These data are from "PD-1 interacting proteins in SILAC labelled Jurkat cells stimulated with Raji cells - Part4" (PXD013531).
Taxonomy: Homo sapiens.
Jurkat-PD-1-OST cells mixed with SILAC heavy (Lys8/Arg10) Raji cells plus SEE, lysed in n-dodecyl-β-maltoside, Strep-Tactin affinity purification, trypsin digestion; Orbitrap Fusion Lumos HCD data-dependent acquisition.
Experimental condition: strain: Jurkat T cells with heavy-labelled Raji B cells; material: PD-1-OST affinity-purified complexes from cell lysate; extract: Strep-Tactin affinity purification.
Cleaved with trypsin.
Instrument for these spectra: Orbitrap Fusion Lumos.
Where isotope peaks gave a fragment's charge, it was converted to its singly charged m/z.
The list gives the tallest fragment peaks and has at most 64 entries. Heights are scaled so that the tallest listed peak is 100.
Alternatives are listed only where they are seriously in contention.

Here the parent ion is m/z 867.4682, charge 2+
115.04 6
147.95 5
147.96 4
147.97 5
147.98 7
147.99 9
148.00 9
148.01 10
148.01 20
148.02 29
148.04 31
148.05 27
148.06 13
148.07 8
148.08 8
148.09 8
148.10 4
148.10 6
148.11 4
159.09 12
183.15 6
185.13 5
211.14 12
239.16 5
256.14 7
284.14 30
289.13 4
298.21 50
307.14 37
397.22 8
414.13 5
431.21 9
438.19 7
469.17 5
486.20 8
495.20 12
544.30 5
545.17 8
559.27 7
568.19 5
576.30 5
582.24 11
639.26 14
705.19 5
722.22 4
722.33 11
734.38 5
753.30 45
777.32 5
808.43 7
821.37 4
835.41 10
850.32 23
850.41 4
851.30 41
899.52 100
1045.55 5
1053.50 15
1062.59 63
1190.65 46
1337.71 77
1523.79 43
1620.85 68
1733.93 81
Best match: IPWFQYPIIYDIR[Label:13C(6)15N(4)]
P(correct): 0.99
PTMs: a heavy SILAC label on R13 | Formula: C81[13C]6H122N14[15N]4O19 | Error: +0.1 ppm | Intensity explained: 57% | Backbone bonds with an ion: 10 of 12 | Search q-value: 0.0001 | Protein match: Prohibitin-2 (PHB2, Q99623) | Organism: Homo sapiens
Ions assigned:
899.52,y_7+
1733.93,precursor+
1337.71,y_10+
1620.85,y_12+
1062.59,y_8+
298.21,y_2+
1190.65,y_9+
1523.79,y_11+
284.14,internal-PW
159.09,imm. W
211.14,b_2+
722.33,internal-PWFQY
835.41,b_6+
431.21,internal-PWF
397.22,b_3+
256.14,internal-PW-CO
559.27,y_4-NH3+
183.15,a_2+
1045.55,b_8+
544.30,b_4+
576.30,y_4+
185.13,y_1+